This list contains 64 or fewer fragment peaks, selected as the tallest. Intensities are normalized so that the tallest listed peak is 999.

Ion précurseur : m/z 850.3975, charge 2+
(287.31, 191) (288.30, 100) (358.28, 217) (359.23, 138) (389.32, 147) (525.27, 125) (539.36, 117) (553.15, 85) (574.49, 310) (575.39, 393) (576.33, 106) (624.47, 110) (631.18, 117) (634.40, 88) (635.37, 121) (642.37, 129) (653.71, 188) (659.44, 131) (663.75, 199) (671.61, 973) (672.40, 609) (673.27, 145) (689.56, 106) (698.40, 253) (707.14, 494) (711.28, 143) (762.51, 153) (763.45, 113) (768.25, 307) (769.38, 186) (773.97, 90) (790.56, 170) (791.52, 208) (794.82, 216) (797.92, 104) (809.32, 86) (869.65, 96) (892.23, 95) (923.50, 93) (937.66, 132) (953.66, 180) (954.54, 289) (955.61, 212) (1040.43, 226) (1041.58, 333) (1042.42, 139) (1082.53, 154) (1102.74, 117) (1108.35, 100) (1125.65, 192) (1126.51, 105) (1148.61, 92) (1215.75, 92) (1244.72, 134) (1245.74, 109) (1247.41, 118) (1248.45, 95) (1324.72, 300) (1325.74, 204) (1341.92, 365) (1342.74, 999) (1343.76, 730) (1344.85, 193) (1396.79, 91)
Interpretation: TGQAPGFSYTDAN[Deamidated]KNK 60%; else TGQAPGFSYTDANKN[Deamidated]K 20%
Positional isomers that this scan does not fully resolve.
What each peak is (first sequence): 389.32 y3, 575.39 y5, 791.52 y7, 954.54 y8, 1041.58 y9, 1342.74 y12, 287.31 b3, 358.28 b4, 659.44 b7, 1125.65 b11, 642.37 b7-NH3, 576.33 y5 13C, 955.61 y8 13C, 1042.42 y9 13C, 1126.51 b11 13C, 1343.76 y12 13C

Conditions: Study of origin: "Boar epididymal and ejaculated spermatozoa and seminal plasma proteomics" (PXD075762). The origin of the sample is Sus scrofa domesticus. Sample conditions: strain: Pietrain; material: epididymal spermatozoa; health: mature fertile; fraction: gel band 18; extract: SDS extraction, SDS-PAGE in-gel tryptic digest. Proteins were digested with trypsin. Mass spectrometer: LTQ Orbitrap Velos. Fragmentation method: CID. MS2 resolution: low (0.5 m/z tolerance).